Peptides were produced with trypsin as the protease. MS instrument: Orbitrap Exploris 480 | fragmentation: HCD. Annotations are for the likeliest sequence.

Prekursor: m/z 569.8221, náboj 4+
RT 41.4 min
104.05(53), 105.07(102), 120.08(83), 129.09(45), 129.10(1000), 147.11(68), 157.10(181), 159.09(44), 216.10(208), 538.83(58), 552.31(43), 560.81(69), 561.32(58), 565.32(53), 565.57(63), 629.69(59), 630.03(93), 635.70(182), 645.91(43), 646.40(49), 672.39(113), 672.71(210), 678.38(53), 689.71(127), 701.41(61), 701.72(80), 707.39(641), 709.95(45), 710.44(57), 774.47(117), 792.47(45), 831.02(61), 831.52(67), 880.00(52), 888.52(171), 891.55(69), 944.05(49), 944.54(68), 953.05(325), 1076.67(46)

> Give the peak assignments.
147.11 [y(1)], 792.47 [y(6)], 891.55 [y(7)], 1076.67 [y(9)], 538.83 [y(9)^2], 645.91 [y(11)^2], 709.95 [y(12)^2], 774.47 [y(13)^2], 888.52 [y(15)^2], 953.05 [y(16)^2], 635.70 [y(16)^3], 678.38 [y(17)^3], 707.39 [y(18)^3], 157.10 [b(2)], 880.00 [y(15)-NH3^2], 944.05 [y(16)-H2O^2], 944.54 [y(16)-NH3^2], 129.10 [a(2)], 565.32 [prec-H2O^4], 565.57 [prec-NH3^4], 216.10 [internal-SQ], 120.08 [imm(F)], 646.40 [y(11)^2+i], 710.44 [y(12)^2+i]

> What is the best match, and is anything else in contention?
GVSQEDIEKTLGKVFRTLQK
How sure: high, 99%

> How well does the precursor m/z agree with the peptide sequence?
We calculate m/z 569.8207, so the error is +2.5 ppm.

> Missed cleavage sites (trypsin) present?
It contains 3, located after K9, K13 and R16.

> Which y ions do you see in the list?
y1, y6, y7, y9, y11, y12, y13, y15, y16, y17 and y18.

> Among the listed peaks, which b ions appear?
b2.